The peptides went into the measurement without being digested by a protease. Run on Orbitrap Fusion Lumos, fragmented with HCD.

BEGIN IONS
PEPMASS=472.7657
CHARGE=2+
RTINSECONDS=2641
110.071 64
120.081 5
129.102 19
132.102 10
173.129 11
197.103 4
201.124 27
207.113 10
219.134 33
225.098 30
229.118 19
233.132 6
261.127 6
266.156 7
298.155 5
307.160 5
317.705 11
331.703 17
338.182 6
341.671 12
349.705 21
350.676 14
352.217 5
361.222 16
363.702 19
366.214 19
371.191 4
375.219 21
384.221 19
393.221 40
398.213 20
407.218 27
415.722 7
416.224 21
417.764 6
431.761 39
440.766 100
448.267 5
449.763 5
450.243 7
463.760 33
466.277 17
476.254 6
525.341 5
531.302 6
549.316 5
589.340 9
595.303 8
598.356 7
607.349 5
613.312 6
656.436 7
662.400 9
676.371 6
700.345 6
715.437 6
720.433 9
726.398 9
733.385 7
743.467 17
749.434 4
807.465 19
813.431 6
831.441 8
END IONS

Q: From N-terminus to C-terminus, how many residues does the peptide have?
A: Peptide length = 8 residues.

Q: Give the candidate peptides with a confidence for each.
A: HSLKM(+15.99)LSI (confidence 99%)

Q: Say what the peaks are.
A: {"imm. H": 110.071, "y1": 132.102, "a2": 197.103, "y2-H2O": 201.124, "y2": 219.134, "b2": 225.098, "b5-H2O^2": 298.155, "b5^2": 307.160, "b3": 338.182, "b6^2": 363.702, "b7-H2O^2": 398.213, "b7^2": 407.218, "precursor-CH4SO^2": 440.766, "b4-H2O": 448.267, "precursor-H2O^2": 463.760, "b4": 466.277, "int SLKM(+15.99)": 476.254, "b5-CH4SO": 549.316, "y5-H2O": 589.340, "b5-H2O": 595.303, "y5": 607.349, "b5": 613.312, "y6-CH4SO": 656.436, "b6-CH4SO": 662.400, "y6": 720.433, "b6": 726.398, "y7-CH4SO": 743.467, "b7-CH4SO": 749.434, "y7": 807.465, "b7": 813.431}

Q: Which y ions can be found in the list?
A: y1, y2, y5, y6 and y7.